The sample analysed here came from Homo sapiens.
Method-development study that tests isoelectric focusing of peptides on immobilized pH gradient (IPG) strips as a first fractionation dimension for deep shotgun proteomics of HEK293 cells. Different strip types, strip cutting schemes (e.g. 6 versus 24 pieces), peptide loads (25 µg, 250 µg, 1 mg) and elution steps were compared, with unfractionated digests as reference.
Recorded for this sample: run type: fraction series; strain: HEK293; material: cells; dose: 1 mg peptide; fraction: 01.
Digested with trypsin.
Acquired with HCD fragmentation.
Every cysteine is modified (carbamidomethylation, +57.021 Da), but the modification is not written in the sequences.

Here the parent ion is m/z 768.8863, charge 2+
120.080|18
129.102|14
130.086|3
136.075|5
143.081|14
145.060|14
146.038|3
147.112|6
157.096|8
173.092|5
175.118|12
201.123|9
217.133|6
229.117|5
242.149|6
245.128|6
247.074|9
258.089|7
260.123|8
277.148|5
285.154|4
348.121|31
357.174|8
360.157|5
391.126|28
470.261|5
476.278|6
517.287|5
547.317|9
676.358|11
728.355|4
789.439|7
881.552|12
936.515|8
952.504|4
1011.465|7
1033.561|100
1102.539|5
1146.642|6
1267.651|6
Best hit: [+43.0058]-TMDLPFLEASTLR - high
Modifications: carbamylation on the N-terminus; Chemical formula: C67H109N17O22S; Precursor error: -4.8 ppm; Matched intensity: 64%; Bond coverage: 9 of 12; Taxon: Homo sapiens; Observed mass: 1535.758 Da; Residues whose order the peaks leave open: M2-D3, S10-L12
Peak assignments: F immonium 120.080 | b1 145.060 | y1 175.118 | internal DL-28 201.123 | internal PF-28 217.133 | internal DL 229.117 | internal PF 245.128 | internal MD 247.074 | b2-18 258.089 | internal AST 260.123 | internal MDL 360.157 | b3 391.126 | y4 476.278 | y9(2+) 517.287 | y5 547.317 | y6 676.358 | y7 789.439 | y8 936.515 | y9 1033.561 | y10 1146.642